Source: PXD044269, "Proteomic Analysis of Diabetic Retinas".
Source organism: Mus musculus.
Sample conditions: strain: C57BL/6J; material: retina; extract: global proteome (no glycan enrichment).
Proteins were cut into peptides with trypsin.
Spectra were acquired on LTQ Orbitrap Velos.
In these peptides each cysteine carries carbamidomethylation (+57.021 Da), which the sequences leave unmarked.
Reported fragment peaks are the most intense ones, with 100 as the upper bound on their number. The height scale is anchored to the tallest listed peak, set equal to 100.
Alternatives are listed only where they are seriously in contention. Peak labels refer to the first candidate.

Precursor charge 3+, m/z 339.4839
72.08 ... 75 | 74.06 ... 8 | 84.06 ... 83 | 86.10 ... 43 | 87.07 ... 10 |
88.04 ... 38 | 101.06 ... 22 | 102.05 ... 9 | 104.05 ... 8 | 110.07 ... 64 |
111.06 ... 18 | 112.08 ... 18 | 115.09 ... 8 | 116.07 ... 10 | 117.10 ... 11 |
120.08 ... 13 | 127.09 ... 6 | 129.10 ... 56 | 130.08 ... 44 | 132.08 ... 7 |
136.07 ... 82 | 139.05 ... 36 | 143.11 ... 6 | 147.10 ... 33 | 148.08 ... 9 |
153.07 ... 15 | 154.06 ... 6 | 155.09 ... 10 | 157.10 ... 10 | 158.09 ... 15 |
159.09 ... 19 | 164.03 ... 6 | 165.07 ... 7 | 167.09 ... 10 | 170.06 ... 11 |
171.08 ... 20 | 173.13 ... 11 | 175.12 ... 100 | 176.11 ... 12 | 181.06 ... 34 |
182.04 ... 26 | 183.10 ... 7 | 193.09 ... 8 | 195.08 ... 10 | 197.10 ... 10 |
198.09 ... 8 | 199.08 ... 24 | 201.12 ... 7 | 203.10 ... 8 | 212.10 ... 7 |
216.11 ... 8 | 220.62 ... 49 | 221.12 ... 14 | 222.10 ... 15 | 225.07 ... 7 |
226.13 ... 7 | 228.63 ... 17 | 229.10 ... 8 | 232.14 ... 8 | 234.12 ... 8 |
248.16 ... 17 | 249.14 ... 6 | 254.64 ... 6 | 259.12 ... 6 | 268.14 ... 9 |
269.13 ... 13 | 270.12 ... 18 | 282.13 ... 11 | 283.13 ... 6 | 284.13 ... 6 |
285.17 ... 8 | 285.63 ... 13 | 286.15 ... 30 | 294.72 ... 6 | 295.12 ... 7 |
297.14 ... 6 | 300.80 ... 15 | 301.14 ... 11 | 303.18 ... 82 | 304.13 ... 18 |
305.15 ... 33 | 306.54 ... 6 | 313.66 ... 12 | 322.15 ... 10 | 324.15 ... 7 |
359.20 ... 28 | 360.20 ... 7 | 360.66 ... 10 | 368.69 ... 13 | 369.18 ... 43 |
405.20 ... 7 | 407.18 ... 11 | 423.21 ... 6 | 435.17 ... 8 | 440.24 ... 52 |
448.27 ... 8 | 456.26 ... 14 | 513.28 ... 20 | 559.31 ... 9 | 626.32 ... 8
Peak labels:
  175.12 y1
  303.18 y2
  440.24 y3
  220.62 y3²⁺
  626.32 y4
  313.66 y4²⁺
  301.14 y6³⁺
  158.09 y1-NH3
  285.17 y2-H2O
  286.15 y2-NH3
  423.21 y3-NH3
  305.15 y4-NH3²⁺
  369.18 y5-NH3²⁺
  88.04 a1
  104.05 imm M
  110.07 imm H
  159.09 imm W
Possible identities:
  DM[Oxidation]QWHQR, 99%
Modifications: oxidation on M2
Error: +0.5 ppm
Explained intensity: 31%
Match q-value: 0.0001
Neutral mass: 1015.430 Da
Order taken from the database: M2-Q3